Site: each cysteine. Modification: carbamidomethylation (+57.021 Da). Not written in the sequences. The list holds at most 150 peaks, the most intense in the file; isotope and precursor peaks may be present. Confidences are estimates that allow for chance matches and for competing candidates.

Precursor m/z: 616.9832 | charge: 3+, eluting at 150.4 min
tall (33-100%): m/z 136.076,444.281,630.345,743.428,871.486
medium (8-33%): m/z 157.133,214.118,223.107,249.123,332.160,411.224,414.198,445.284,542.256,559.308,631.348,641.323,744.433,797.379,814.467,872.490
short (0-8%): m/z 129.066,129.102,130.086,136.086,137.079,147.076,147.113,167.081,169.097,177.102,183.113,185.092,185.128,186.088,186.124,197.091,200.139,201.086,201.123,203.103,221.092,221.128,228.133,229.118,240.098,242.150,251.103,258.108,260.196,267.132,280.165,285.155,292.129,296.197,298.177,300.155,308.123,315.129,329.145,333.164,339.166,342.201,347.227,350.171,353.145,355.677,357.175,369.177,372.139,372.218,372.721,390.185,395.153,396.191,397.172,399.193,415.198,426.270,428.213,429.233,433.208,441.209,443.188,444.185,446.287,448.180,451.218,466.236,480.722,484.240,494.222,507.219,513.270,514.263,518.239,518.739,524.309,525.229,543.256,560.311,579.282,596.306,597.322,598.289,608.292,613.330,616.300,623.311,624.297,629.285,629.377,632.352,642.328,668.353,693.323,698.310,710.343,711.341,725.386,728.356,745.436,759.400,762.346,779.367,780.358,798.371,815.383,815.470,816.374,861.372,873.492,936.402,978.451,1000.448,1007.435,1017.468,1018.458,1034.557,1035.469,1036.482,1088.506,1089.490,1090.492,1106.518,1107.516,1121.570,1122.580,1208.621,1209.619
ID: VNAEQVSSYGALADPSLK
Reliability: confident, 99%
Mods: none
Neutral mass: 1847.928 Da
Stretches of unproven order: V1-N2
Ions assigned:
444.28: y4
136.08: Imm-Y
630.35: y6
871.49: y9
743.43: y7
445.28: y4 13C
559.31: y5
872.49: y9 13C
542.26: b5
631.35: y6 13C
814.47: y8
641.32: b6
744.43: y7 13C
214.12: b2
797.38: b8-H2O
223.11: internal SY-CO
414.20: b4
157.13: internal AL-CO
285.16: b3
329.15: internal AEQ
201.12: internal SL
185.13: internal AL
1034.56: y10
1035.47: b10
624.30: b6-NH3
372.22: y7^2+
525.23: b5-NH3
1106.52: b11
185.09: internal PS
560.31: y5 13C
426.27: y4-H2O
443.19: internal NAEQ
292.13: internal YGA
543.26: b5 13C
396.19: b4-H2O
642.33: b6 13C
815.38: b8
280.17: internal PSL-H2O
347.23: y3
221.09: internal YG
710.34: b7-H2O
815.47: y8 13C
1208.62: y12
147.11: y1
428.21: internal AEQV
315.13: internal NAE
258.11: internal EQ
260.20: y2
300.16: internal LAD
137.08: Imm-Y 13C
873.49: y9 13C2
186.09: internal NA
1209.62: y12 13C
1107.52: b11 13C
308.12: internal SYG
242.15: internal GAL
298.18: internal PSL
129.10: y1-H2O
1088.51: b11-H2O
186.12: a2
197.09: b2-NH3
1089.49: b11-NH3
129.07: internal GA
167.08: internal PS-H2O
397.17: b4-NH3
711.34: b7-H2O 13C
728.36: b7
251.10: internal SY
623.31: b6-H2O
745.44: y7 13C2
240.10: internal EQ-H2O
228.13: internal QV
339.17: internal EQV-H2O
446.29: y4 13C2
201.09: internal AE
1017.47: b10-H2O
130.09: y1-NH3
632.35: y6 13C2
514.26: a5
1090.49: b11-NH3 13C
395.15: internal SSYG
183.11: internal SL-H2O
978.45: b9
357.18: internal EQV
613.33: a6
200.14: internal QV-CO
415.20: b4 13C
372.72: y7^2+ 13C

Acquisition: Sample details: organism: Synechococcus; treatment: cyanophage infection. The digesting enzyme was trypsin. The peptide ions were fragmented by HCD; the mass spectrometer was Q Exactive.